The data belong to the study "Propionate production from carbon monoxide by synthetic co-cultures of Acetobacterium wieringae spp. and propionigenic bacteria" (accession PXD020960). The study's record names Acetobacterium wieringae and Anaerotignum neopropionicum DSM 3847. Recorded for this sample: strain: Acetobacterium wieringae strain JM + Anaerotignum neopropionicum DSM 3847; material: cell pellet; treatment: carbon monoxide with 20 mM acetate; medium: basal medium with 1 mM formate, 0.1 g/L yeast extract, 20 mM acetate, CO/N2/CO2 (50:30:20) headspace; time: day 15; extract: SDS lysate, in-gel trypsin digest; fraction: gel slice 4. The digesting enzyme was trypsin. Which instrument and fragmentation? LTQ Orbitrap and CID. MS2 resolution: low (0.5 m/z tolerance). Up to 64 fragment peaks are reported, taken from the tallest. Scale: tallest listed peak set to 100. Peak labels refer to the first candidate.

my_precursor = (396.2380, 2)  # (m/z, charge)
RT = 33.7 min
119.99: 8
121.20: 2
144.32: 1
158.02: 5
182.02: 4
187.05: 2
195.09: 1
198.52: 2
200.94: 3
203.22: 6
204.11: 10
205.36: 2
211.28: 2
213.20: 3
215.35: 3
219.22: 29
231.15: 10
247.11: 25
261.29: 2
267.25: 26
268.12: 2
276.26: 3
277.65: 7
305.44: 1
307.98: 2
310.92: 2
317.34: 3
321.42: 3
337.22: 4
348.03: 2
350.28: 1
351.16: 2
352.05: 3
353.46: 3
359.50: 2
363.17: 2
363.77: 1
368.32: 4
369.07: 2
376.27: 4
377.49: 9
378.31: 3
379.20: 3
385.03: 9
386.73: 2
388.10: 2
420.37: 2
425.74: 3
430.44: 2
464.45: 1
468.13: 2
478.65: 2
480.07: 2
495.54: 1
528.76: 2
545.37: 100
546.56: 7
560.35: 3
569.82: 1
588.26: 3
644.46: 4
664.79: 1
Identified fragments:
204.11 y2
219.22 a2
247.11 b2
317.34 y3
430.44 y4
545.37 y5
546.56 y5 isotope
588.26 b5
644.46 y6
Ranking:
1) FVDILGK, probability 0.95
PTMs: none
Formula: C38H62N8O10
Calculated monoisotopic mass: 790.4589 Da
Error: +3.2 ppm
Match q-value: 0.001
Taxon: Anaerotignum neopropionicum
Stretches of unproven order: G6-K7